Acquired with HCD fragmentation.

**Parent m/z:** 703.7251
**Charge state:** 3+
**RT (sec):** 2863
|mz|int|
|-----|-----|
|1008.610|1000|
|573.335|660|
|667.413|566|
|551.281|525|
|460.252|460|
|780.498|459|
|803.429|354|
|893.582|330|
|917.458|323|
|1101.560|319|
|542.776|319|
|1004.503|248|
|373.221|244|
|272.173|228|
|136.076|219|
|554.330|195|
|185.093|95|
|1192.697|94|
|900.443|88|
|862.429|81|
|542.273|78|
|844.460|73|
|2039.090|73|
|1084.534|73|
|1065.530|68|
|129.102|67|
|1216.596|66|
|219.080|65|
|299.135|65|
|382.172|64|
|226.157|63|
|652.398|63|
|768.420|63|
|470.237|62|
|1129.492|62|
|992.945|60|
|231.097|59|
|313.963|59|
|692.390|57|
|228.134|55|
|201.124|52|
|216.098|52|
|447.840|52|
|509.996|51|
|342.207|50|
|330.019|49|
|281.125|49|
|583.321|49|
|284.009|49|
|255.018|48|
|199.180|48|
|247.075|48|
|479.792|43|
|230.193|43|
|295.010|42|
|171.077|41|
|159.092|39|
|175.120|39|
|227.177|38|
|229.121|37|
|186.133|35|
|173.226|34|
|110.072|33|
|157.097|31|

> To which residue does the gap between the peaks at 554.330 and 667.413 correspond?
For a gap of 113.083, the match is leucine or isoleucine (L/I), with residue mass 113.084.

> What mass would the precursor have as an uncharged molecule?
That works out to 2108.153 Da: (m/z − 1.00728) × 3.

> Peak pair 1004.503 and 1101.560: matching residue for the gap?
Observed difference: 97.057. Matching residue: proline (P). Residue mass: 97.053.

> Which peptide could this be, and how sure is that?
KPSLQLILDPSNTEISTPR
Assignment confidence: 0.99

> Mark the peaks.
1008.61 is b9, 573.34 is y5, 667.41 is b6, 551.28 is y10^2+, 460.25 is y4, 780.50 is b7, 803.43 is y7, 893.58 is b8, 1101.56 is y10, 1004.50 is y9, 373.22 is y3, 272.17 is y2, 554.33 is b5, 185.09 is int(PS), 1192.70 is b11, 900.44 is y8-NH3, 542.27 is y10-H2O^2+, 1084.53 is y10-NH3, 299.14 is int(PSN), 226.16 is b2, 231.10 is int(TE), 201.12 is int(SL), 216.10 is int(NT), 281.13 is int(PSN-H2O), 199.18 is int(LI-CO), 175.12 is y1, 227.18 is int(LI), 229.12 is int(LD), 157.10 is b3^2+

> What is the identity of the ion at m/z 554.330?
m/z 554.330: b5, the first 5 residues (KPSLQ), charge 1+.

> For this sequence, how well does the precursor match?
Calculated m/z 703.7232 implies an error of +2.7 ppm.

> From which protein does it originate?
Rab GTPase-activating protein 1-like (RABGAP1L, Q5R372), residues 98 to 116.